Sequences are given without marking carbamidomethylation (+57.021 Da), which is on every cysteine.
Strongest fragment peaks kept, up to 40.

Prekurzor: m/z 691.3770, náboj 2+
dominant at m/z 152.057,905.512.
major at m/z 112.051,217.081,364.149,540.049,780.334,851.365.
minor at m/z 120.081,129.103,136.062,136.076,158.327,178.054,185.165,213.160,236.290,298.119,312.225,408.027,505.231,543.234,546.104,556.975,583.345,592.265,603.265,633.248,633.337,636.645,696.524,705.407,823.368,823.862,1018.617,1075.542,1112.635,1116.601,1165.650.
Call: SEFITVARPYAK (strong)
Modified residues: none
Monoisotopic mass: 1380.7402 Da
Precursor mass error: -0.5 ppm
Share of listed intensity explained: 35%
Protein match: ATP synthase subunit delta (atpH, P0ABA5)
Position in protein: 2-13
Taxon: Escherichia coli
Residues whose order the peaks leave open: S1-E2, T5-V6, A7-K12
Ions assigned:
120.08  F immonium
129.10  y1-H2O
136.08  Y immonium
217.08  b2
364.15  b3
583.35  y10(2+)
705.41  y6
905.51  y8
1018.62  y9
1165.65  y10

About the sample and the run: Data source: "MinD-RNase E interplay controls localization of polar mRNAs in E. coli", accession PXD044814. The sample under study is from Escherichia coli. Conditions of this sample: strain: chi1488 (minicell-producing); material: minicells (cell poles); extract: anti-GFP pull-down of MS2-GFP-bound RNA, on-bead tryptic digest. Proteins were subjected to digestion with trypsin. Data acquired on Q Exactive Plus. Multiply charged fragments may be listed at their singly charged m/z, since the data were charge-deconvoluted.